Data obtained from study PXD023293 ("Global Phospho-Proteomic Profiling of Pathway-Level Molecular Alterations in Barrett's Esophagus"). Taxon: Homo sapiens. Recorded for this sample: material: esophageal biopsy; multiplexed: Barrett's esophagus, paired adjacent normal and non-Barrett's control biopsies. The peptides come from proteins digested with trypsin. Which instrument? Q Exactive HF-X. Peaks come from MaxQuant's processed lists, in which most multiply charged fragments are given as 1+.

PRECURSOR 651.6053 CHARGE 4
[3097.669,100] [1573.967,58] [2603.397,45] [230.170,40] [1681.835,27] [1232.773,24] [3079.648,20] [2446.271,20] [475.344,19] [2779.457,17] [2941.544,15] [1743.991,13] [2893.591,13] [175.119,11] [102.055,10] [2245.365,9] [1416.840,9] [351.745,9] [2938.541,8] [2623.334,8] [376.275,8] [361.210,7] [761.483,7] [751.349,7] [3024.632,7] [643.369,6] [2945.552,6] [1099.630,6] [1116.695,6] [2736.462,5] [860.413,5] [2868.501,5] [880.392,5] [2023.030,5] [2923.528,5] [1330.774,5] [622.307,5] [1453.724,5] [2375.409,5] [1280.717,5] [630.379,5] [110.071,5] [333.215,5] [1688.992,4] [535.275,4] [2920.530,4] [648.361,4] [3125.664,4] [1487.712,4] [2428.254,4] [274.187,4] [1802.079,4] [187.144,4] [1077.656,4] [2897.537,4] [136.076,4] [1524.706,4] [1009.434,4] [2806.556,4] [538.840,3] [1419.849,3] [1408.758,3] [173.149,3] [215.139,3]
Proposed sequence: (tmt)-MQANADQVERDILETQK(tmt)R
Posterior probability: 90%
PTMs: a TMT 6/10/11-plex tag on the N-terminus and a TMT 6/10/11-plex tag on K17; Formula: C103[13C]8H189N31[15N]2O36S; Calculated monoisotopic mass: 2602.3903 Da; Precursor mass error: +0.7 ppm; Intensity explained: 22%; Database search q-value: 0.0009; Observed mass: 2602.392 Da; Order not shown by the fragments: Q2-D6, Q7-D11, I12-E14, T15-K17
Peak assignments:
[3097.669,100][n/a] [1573.967,58][n/a] [2603.397,45][p+] [230.170,40][whole tag] [1681.835,27][n/a] [1232.773,24][n/a] [3079.648,20][n/a] [2446.271,20][n/a] [475.344,19][n/a] [2779.457,17][n/a] [2941.544,15][n/a] [1743.991,13][y12+] [2893.591,13][n/a] [175.119,11][y1+] [102.055,10][immonium E] [2245.365,9][n/a] [1416.840,9][n/a] [351.745,9][n/a] [2938.541,8][n/a] [2623.334,8][n/a] [376.275,8][n/a] [361.210,7][b1+] [761.483,7][y4+] [751.349,7][n/a] [3024.632,7][n/a] [643.369,6][n/a] [2945.552,6][n/a] [1099.630,6][n/a] [1116.695,6][y7+] [2736.462,5][n/a] [860.413,5][b6+] [2868.501,5][n/a] [880.392,5][n/a] [2023.030,5][n/a] [2923.528,5][n/a] [1330.774,5][n/a] [622.307,5][n/a] [1453.724,5][n/a] [2375.409,5][n/a] [1280.717,5][n/a] [630.379,5][n/a] [110.071,5][n/a] [333.215,5][a1+] [1688.992,4][n/a] [535.275,4][n/a] [2920.530,4][n/a] [648.361,4][n/a] [3125.664,4][n/a] [1487.712,4][b11+] [2428.254,4][n/a] [274.187,4][n/a] [1802.079,4][n/a] [187.144,4][n/a] [1077.656,4][n/a] [2897.537,4][n/a] [136.076,4][n/a] [1524.706,4][n/a] [1009.434,4][n/a] [2806.556,4][n/a] [538.840,3][n/a] [1419.849,3][n/a] [1408.758,3][n/a] [173.149,3][n/a] [215.139,3][n/a]